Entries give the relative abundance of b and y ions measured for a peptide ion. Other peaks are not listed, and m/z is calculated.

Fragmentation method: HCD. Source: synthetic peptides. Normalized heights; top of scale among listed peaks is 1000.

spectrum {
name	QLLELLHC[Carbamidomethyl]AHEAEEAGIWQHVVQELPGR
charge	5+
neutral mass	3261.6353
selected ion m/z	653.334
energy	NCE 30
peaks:
165.100 : 100 y3++; 175.119 : 110 y1; 232.140 : 30 y2; 242.150 : 90 b2; 329.193 : 1000 y3; 442.277 : 210 y4; 517.791 : 180 y9++; 571.320 : 190 y5; 581.820 : 30 y10++; 674.860 : 270 y11++
699.378 : 250 y6; 731.402 : 30 y12++; 759.912 : 190 y13++; 772.880 : 30 b13++; 795.431 : 190 y14++; 798.447 : 520 y7; 837.401 : 110 b14++; 855.429 : 30 b22+++; 859.952 : 90 y15++; 897.515 : 220 y8
901.431 : 80 b16++; 924.474 : 70 y16++; 1034.574 : 220 y9; 1045.533 : 30 y27+++
}

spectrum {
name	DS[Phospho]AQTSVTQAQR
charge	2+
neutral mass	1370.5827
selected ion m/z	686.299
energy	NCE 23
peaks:
175.119 : 170 y1; 283.033 : 40 b2; 303.178 : 110 y2; 374.215 : 230 y3; 482.128 : 180 b4; 502.273 : 220 y4; 509.767 : 140 y9++; 545.286 : 40 y10++; 583.176 : 90 b5; 603.321 : 1000 y5
702.389 : 360 y6; 769.276 : 50 b7; 789.421 : 670 y7; 890.469 : 940 y8; 998.383 : 40 b9; 1018.528 : 190 y9; 1069.420 : 50 b10; 1197.478 : 40 b11
}

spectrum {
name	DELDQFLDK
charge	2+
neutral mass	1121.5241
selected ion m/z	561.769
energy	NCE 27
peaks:
147.113 : 60 y1; 245.077 : 880 b2; 262.140 : 190 y2; 358.161 : 70 b3; 375.224 : 100 y3; 439.735 : 100 y7++; 473.188 : 30 b4; 522.292 : 150 y4; 601.246 : 10 b5; 650.351 : 200 y5
748.315 : 50 b6; 765.378 : 800 y6; 878.462 : 1000 y7
}

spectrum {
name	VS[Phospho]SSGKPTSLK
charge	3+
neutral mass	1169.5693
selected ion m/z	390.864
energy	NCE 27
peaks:
147.113 : 340 y1; 260.197 : 70 y2; 267.074 : 60 b2; 273.168 : 280 y5++; 347.229 : 90 y3; 365.727 : 70 y7++; 409.243 : 330 y8++; 448.277 : 100 y4; 452.759 : 210 y9++; 536.258 : 60 y10++
545.329 : 1000 y5; 673.424 : 50 y6; 730.446 : 190 y7; 817.478 : 110 y8
}